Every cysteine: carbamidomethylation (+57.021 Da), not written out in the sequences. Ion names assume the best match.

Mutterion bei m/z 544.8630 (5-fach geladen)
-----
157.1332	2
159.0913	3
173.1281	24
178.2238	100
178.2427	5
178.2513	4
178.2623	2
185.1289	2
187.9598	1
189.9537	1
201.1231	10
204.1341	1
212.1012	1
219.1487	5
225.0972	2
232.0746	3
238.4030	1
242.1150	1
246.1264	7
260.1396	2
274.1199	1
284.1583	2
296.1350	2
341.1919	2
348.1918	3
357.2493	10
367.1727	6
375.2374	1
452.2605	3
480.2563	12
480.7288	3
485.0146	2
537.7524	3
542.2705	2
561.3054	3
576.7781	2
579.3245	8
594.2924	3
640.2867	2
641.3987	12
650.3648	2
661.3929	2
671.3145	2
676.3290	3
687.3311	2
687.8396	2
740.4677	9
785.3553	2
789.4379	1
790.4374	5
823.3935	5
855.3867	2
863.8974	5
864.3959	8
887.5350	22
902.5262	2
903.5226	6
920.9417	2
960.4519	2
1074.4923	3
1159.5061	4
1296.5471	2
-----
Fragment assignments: 159.0913 = W immonium, 204.1341 = y2, 225.0972 = b2, 296.1350 = b3, 341.1919 = y3, 367.1727 = b4, 452.2605 = a5, 480.2563 = b5, 542.2705 = y5, 561.3054 = b6-H2O, 579.3245 = b6, 640.2867 = y11-NH3++, 650.3648 = b7, 671.3145 = y6, 785.3553 = y7, 855.3867 = y15-NH3++, 863.8974 = y15++, 864.3959 = y15++ 13C, 1159.5061 = y10, 1296.5471 = y11
Proposed peptide: HSAALVAACISTIEHSTWNESNHGK
Match confidence: near certain
Mods: only the fixed ones
Formula: C115H178N36O39S
Monoisotopic mass: 2719.2773 Da
Share of listed intensity explained: 21%
Residues whose order the peaks leave open: H1-S2, A8-I10, S11-E14, S16-W18, S21-N22, G24-K25
Looks chimeric with: TVFVGNLPLK (2+, m/z 544.33): 201.1231 = b2, 348.1918 = b3, 357.2493 = y3, 641.3987 = y6, 740.4677 = y7, 887.5350 = y8

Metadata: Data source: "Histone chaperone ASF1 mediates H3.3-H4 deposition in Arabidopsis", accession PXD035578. Sample origin: Arabidopsis thaliana. The peptides result from digestion with trypsin. The peptide ions were fragmented by HCD.